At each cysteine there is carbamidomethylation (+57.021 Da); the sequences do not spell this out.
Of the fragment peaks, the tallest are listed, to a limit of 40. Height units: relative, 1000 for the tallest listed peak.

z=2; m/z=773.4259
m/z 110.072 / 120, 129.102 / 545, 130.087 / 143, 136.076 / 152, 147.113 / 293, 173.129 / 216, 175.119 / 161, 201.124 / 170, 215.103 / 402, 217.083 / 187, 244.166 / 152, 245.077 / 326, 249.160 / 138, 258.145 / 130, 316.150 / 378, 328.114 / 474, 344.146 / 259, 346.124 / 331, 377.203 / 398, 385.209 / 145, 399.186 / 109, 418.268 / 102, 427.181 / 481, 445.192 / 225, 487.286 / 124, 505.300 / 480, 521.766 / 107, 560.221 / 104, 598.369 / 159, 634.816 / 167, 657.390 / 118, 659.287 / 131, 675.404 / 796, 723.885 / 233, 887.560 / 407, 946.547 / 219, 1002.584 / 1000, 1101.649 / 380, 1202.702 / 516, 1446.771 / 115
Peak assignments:
| m/z | ion |
|---|---|
| 129.10 | y1-H2O |
| 130.09 | y1-NH3 |
| 147.11 | y1 |
| 173.13 | TV-CO internal |
| 201.12 | TV internal |
| 215.10 | b2 |
| 217.08 | N(deam)E-CO internal |
| 245.08 | N(deam)E internal |
| 258.15 | y2-H2O |
| 316.15 | a3 |
| 328.11 | N(deam)ET-H2O internal |
| 344.15 | b3 |
| 346.12 | N(deam)ET internal |
| 377.20 | y3 |
| 385.21 | DIVG internal |
| 427.18 | b4-H2O |
| 445.19 | b4 |
| 487.29 | y4-H2O |
| 505.30 | y4 |
| 657.39 | y6-H2O |
| 659.29 | b6 |
| 675.40 | y6 |
| 723.89 | y13++ |
| 887.56 | y8 |
| 1002.58 | y9 |
| 1101.65 | y10 |
| 1202.70 | y11 |
| 1446.77 | y13 |
Proposed sequence: VN(deam)ETVDIVGIKTEK
Posterior probability: 0.99
Calculated monoisotopic mass: 1544.8298 Da
Mass error: +4.8 ppm
Matched intensity: 85%
Bond coverage: 10 of 13
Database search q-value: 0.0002
From protein: Elongation factor Tu (tuf, A0ABY6ICY7)
Location: 241-254
Neutral mass: 1544.837 Da
Stretches of unproven order: I7-V8, G9-I10, T12-E13

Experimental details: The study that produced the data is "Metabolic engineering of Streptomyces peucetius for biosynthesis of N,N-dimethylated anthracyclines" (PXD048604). The sample was obtained from Streptomyces peucetius subsp. caesius. Cleaved with trypsin. Fragment spectra were generated by HCD and measured on Q Exactive HF.